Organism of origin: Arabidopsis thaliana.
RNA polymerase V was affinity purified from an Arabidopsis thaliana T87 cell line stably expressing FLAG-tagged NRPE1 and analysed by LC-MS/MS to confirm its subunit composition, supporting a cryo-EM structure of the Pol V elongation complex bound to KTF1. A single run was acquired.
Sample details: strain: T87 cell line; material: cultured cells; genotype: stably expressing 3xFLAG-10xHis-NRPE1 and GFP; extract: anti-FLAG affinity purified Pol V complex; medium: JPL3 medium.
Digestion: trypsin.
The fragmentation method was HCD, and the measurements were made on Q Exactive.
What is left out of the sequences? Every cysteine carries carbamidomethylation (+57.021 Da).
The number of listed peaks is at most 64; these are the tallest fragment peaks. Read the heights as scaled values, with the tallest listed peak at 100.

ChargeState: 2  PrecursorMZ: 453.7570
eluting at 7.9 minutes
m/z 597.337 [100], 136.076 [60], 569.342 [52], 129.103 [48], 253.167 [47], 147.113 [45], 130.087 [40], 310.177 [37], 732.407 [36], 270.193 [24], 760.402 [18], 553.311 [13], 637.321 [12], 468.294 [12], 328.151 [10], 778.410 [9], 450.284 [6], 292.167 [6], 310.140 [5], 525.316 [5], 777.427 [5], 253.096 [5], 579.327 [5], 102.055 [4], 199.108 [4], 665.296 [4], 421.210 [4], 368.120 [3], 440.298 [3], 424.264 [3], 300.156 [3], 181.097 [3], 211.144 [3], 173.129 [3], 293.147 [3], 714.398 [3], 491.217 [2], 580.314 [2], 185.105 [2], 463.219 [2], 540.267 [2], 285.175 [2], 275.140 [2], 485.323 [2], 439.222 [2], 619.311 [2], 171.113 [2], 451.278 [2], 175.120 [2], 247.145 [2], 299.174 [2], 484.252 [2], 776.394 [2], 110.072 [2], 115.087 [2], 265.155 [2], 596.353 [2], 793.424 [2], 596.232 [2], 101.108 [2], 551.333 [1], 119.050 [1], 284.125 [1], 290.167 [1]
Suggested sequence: LRPTEYK (secure, 99%)
Modified residues: none; Matched intensity: 88%; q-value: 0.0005; Source protein: Large ribosomal subunit protein eL34y (RPL34B, Q9FE65); Location: 57-63; Protein's organism: Arabidopsis thaliana; Order taken from the database: none
What each peak is:
m/z 597.337 [100] b5, 136.076 [60] immonium Y, 569.342 [52] a5, 129.103 [48] y1-H2O, 253.167 [47] b2-NH3, 147.113 [45] y1, 130.087 [40] y1-NH3, 310.177 [37] y2, 732.407 [36] a6, 270.193 [24] b2, 760.402 [18] b6, 553.311 [13] unassigned, 637.321 [12] y5, 468.294 [12] b4, 328.151 [10] PTE internal, 778.410 [9] unassigned, 450.284 [6] b4-H2O, 292.167 [6] y2-H2O, 310.140 [5] PTE-H2O internal, 525.316 [5] unassigned, 777.427 [5] unassigned, 253.096 [5] unassigned, 579.327 [5] b5-H2O, 102.055 [4] immonium E, 199.108 [4] PT internal, 665.296 [4] unassigned, 421.210 [4] y3-H2O, 368.120 [3] unassigned, 440.298 [3] a4, 424.264 [3] unassigned, 300.156 [3] unassigned, 181.097 [3] PT-H2O internal, 211.144 [3] unassigned, 173.129 [3] unassigned, 293.147 [3] y2-NH3, 714.398 [3] unassigned, 491.217 [2] PTEY internal, 580.314 [2] b5-NH3, 185.105 [2] unassigned, 463.219 [2] unassigned, 540.267 [2] y4, 285.175 [2] unassigned, 275.140 [2] unassigned, 485.323 [2] unassigned, 439.222 [2] y3, 619.311 [2] y5-H2O, 171.113 [2] PT-CO internal, 451.278 [2] unassigned, 175.120 [2] unassigned, 247.145 [2] unassigned, 299.174 [2] b5++, 484.252 [2] RPTE internal, 776.394 [2] y6-NH3, 110.072 [2] unassigned, 115.087 [2] unassigned, 265.155 [2] unassigned, 596.353 [2] unassigned, 793.424 [2] y6, 596.232 [2] unassigned, 101.108 [2] immonium K, 551.333 [1] unassigned, 119.050 [1] unassigned, 284.125 [1] unassigned, 290.167 [1] b5-H2O++